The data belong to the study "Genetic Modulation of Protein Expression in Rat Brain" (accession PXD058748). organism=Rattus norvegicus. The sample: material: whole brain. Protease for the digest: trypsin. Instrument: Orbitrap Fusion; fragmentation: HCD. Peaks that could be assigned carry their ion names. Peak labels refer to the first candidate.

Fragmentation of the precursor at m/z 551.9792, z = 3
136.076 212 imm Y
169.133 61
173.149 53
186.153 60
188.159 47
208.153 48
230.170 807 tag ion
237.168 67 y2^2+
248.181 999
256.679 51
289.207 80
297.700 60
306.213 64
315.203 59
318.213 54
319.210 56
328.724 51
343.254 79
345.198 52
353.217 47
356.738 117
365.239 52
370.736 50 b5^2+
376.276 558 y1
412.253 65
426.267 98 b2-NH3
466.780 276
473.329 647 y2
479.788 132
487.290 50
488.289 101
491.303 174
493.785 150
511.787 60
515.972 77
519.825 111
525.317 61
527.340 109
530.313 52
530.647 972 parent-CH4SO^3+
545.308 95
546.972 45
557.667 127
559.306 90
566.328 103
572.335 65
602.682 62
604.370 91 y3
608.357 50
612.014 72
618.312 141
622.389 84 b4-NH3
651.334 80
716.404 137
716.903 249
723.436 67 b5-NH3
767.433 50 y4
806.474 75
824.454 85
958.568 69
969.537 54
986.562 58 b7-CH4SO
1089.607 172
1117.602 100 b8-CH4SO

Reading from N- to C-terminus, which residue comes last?
K (lysine).

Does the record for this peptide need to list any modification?
Yes. Mods: a TMT 6/10/11-plex tag on the N-terminus, oxidation on M6 and a TMT 6/10/11-plex tag on K10.

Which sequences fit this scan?
[+229.1629]-GRPVTM[+15.9949]YMPK[+229.1629] [confident]